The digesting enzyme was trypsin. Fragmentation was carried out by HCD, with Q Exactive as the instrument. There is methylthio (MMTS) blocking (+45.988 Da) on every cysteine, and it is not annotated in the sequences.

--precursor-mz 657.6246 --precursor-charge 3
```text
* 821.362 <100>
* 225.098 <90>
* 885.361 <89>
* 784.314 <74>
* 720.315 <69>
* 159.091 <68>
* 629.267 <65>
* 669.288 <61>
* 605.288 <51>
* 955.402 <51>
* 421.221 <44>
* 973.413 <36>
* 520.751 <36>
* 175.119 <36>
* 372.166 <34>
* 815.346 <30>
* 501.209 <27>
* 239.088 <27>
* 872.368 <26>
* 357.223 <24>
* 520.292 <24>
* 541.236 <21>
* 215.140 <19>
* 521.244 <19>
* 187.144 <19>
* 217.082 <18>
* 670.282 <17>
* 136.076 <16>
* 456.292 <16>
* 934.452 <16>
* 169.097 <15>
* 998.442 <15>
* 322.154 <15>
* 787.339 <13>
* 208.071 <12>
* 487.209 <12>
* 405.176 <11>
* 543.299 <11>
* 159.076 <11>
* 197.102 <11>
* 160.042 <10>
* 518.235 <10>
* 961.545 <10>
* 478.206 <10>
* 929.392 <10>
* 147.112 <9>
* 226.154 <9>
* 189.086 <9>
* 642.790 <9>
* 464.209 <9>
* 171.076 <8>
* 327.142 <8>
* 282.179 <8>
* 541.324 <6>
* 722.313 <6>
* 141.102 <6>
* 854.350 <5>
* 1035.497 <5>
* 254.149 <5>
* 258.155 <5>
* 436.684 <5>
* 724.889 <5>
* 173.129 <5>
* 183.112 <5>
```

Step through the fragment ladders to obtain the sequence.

Precursor m/z 657.6246, charge 3+, neutral mass 1969.852 Da.

From the C-terminus, the y series, with water plus one proton (19.018) as its origin:
y1 175.119: +156.101 = R
y2 322.154: +147.035 = M(+15.99)
y3 421.221: +99.067 = V
y4 520.292: +99.071 = V
y5 669.288: +148.996 = C(+45.99)
y6 784.314: +115.026 = D
y7 885.361: +101.047 = T
y8 998.442: +113.081 = L/I
Remainder from the last y ion to MH+: 972.42 = an unread stretch

b-ion ladder, read starting at the N-terminus, from a single proton (1.007):
b2 225.098: +224.091 = a gap that could be H + S
b3 372.166: +147.068 = F
b4 501.209: +129.043 = E
b5 629.267: +128.058 = Q
b6 815.346: +186.079 = W
b7 872.368: +57.022 = G
b8 973.413: +101.045 = T

Putting the steps together: [224.091 Da]FEQWGTLTDCVVM(ox)R. This is not a full sequence. Read L as L or I.

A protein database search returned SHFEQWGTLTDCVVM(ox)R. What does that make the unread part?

224.091 Da is SH, whose residues add up to 224.091.
The whole peptide comes to 1969.848 Da, against 1969.852 measured.

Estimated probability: 99%
Fragment assignments:
y7-CH4SO: 821.362
b2: 225.098
y7: 885.361
y6: 784.314
y6-CH4SO: 720.315
Imm-W: 159.091
b5: 629.267
y5: 669.288
y5-CH4SO: 605.288
b8-H2O: 955.402
y3: 421.221
b8: 973.413
y1: 175.119
b3: 372.166
b6: 815.346
b4: 501.209
b7: 872.368
y3-CH4SO: 357.223
y4: 520.292
int(TL): 215.140
int(TL-CO): 187.144
int(TD): 217.082
y4-CH4SO: 456.292
y8-CH4SO: 934.452
y8: 998.442
y2: 322.154
b8²⁺: 487.209
int(FEQ): 405.176
int(GT): 159.076
a2: 197.102
b8-H2O²⁺: 478.206
int(TD-CO): 189.086
b11-H2O²⁺: 642.790
b7-H2O: 854.350
y9-CH4SO: 1035.497
y2-CH4SO: 258.155
b7²⁺: 436.684